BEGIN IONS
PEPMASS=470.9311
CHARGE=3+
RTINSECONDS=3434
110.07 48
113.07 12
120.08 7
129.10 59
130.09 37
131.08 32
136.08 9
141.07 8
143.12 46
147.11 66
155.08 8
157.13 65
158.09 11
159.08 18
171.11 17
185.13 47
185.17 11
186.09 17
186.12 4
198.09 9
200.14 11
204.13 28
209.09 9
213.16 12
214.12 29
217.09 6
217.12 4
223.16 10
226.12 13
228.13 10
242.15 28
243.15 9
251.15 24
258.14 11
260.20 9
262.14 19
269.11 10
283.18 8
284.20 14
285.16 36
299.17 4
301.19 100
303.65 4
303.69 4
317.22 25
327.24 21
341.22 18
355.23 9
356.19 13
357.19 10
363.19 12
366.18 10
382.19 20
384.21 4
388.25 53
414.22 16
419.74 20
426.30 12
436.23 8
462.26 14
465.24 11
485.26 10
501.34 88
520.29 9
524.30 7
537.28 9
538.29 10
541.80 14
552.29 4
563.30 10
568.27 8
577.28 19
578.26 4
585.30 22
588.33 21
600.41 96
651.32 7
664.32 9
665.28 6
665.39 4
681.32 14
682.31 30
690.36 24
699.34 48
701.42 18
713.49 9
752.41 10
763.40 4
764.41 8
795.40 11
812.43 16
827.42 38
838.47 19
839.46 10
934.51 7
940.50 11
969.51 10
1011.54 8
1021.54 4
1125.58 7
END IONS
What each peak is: y1 at 147.11 | y2 at 204.13 | y3 at 301.19 | y6 at 588.33 | y7 at 701.42 | y8 at 838.47 | y8++ at 419.74 | y9 at 969.51 | y9++ at 485.26 | y10++ at 541.80 | b2 at 159.08 | y1-H2O at 129.10 | y1-NH3 at 130.09 | y2-H2O at 186.12 | y3-H2O at 283.18 | y5-H2O++ at 242.15 | b2-H2O at 141.07 | b3-H2O at 198.09 | a2 at 131.08 | int SGI at 258.14 | int GIL at 284.20 | int LMH at 382.19 | immonium H at 110.07
Likeliest peptide: ASGILMHISSLPGK (prob. 0.99)
Molecular formula: C62H107N17O18S
Monoisotopic mass: 1409.7701 Da
Intensity explained: 32%
Cleavages seen: 9 of 13
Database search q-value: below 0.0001
Order not shown by the fragments: A1-S2, G3-I4, S9-L11
Probably co-isolated: NKNLDNIVLAGIK, charge 3, m/z 471.28; its peaks: b2 at 243.15 | y2 at 260.20 | y3 at 317.22 | b3 at 357.19 | y4 at 388.25 | y5 at 501.34 | b5 at 585.30 | y6 at 600.41 | b6 at 699.34 | y7 at 713.49 | b7 at 812.43

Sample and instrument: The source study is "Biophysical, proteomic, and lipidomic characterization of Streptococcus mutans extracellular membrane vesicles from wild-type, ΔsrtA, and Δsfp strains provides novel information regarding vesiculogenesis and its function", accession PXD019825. The biological material was derived from Streptococcus mutans serotype C. Recorded for this sample: material: cytoplasmic membrane; medium: Terleckyj defined medium; genotype: wild type. Proteins were digested with trypsin. The peptides were measured on Q Exactive HF.